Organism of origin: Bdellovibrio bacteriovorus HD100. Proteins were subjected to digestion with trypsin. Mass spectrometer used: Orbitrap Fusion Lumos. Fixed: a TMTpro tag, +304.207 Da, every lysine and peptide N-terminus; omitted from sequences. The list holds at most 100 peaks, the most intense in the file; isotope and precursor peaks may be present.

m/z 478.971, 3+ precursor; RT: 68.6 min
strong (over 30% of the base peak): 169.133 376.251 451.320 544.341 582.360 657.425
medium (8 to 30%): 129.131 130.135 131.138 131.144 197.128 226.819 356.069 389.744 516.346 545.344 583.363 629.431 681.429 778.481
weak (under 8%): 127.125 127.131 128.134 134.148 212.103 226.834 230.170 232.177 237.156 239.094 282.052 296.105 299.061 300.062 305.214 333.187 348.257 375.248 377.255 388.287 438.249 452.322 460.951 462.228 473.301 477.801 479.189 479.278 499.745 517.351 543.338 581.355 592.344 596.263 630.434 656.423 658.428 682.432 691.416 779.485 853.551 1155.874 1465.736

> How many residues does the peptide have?
It contains 8 residues.

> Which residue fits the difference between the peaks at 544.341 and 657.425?
Measured gap 113.084 versus residue mass 113.084: a match to leucine or isoleucine (L/I).

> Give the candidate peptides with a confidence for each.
{"APAIPVMK": "99%"}

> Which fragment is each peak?
mz,ion
544.341,b3
582.360,y2
657.425,b4
376.251,b1
451.320,y1
169.133,int PV-CO
681.429,y3
197.128,int PV
516.346,a3
778.481,y4
629.431,a4
131.144,reporter
129.131,reporter
583.363,y2 13C
545.344,b3 13C
130.135,reporter
131.138,reporter
389.744,y4++
658.428,b4 13C
348.257,a1
128.134,reporter
127.125,reporter
127.131,reporter
134.148,reporter
305.214,tag ion
473.301,b2
682.432,y3 13C
779.485,y4 13C
377.255,b1 13C
517.351,a3 13C
452.322,y1 13C
630.434,a4 13C
853.551,b6